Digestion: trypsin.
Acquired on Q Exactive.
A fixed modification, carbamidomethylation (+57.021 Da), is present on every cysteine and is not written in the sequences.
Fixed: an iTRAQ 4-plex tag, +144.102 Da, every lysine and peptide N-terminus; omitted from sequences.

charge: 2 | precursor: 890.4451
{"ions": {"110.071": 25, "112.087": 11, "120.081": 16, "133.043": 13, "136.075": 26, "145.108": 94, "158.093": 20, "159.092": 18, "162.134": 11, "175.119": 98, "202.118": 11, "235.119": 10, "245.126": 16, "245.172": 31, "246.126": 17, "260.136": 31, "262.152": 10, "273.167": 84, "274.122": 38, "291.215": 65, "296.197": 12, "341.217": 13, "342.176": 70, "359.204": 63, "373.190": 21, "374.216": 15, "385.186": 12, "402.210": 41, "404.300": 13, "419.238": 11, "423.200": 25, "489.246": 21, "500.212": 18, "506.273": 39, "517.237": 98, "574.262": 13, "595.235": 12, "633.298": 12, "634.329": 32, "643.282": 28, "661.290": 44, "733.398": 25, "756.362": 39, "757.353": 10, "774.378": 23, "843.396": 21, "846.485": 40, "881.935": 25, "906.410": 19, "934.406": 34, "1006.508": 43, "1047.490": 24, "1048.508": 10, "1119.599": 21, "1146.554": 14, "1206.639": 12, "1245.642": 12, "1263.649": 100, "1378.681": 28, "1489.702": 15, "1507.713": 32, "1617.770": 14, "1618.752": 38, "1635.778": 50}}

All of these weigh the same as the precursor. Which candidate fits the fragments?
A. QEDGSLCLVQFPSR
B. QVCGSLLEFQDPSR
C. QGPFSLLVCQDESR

Result: A, QEDGSLCLVQFPSR. How many b and y ions match? 22 for A, 5 for B and 4 for C.

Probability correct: 99%
Fragment annotation: y1 = 175.119, y2 = 262.152, y3 = 359.204, y4 = 506.273, y5 = 634.329, y6 = 733.398, y7 = 846.485, y8 = 1006.508, y9 = 1119.599, y10 = 1206.639, y11 = 1263.649, y12 = 1378.681, y13 = 1507.713, b1 = 273.167, b2 = 402.210, b3 = 517.237, b4 = 574.262, b5 = 661.290, b6 = 774.378, b7 = 934.406, b8 = 1047.490, b9 = 1146.554, y1-NH3 = 158.093, y2-NH3 = 245.126, y3-NH3 = 342.176, y11-H2O = 1245.642, y13-H2O = 1489.702, b2-NH3 = 385.186, b3-NH3 = 500.212, b5-H2O = 643.282, b6-H2O = 756.362, b6-NH3 = 757.353, a1 = 245.172, a2 = 374.216, a3 = 489.246, a5 = 633.298, a7 = 906.410, prec-NH3^2 = 881.935, internal LC-CO = 246.126, internal LC = 274.122, internal LVQ = 341.217, internal CLV = 373.190, R-NH3 immonium = 112.087, F immonium = 120.081, C(cam) immonium = 133.043, tag ion = 145.108